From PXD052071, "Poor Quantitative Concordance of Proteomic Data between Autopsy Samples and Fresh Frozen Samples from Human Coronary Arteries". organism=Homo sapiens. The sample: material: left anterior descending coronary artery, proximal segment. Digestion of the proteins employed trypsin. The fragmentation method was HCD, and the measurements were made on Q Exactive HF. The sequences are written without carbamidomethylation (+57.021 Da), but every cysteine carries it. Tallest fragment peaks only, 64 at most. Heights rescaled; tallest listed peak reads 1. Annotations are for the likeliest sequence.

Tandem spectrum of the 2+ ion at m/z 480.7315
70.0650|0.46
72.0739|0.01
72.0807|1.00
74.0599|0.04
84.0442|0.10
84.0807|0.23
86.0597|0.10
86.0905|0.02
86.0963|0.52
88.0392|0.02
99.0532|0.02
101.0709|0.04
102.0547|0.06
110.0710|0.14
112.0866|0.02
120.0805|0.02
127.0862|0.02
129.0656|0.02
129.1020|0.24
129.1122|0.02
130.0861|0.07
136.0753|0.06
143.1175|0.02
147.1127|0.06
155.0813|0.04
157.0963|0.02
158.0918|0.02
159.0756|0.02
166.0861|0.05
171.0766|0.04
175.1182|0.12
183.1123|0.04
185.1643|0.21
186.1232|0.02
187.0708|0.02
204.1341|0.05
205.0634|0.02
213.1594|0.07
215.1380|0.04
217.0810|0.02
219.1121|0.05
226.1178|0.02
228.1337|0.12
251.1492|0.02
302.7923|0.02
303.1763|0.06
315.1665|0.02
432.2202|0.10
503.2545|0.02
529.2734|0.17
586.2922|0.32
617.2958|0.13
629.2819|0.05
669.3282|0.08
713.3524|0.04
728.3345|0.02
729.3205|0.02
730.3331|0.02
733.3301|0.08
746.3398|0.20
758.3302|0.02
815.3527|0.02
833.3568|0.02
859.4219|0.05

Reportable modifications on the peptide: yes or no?
Modifications to report: none.

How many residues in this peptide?
Length: 8 residues.

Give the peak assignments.
175.1182,y1 +R
303.1763,y2 +Q
586.2922,y5 +EGP
215.1380,b2 +TL
158.0918,y1-NH3
74.0599,a1
70.0650,Imm-P
84.0442,Imm-E-H2O
86.0963,Imm-L/I
101.0709,Imm-Q
102.0547,Imm-E
112.0866,Imm-R-NH3
129.1122,Imm-R

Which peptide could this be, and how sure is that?
TLCEGPQR, probability 0.98
Another precursor seems to contribute: VLENAEGAR, 2+, precursor 479.75. Ions: b2 213.1594, y4 432.2202, y5 503.2545, y6 617.2958, y7 746.3398, y8 859.4219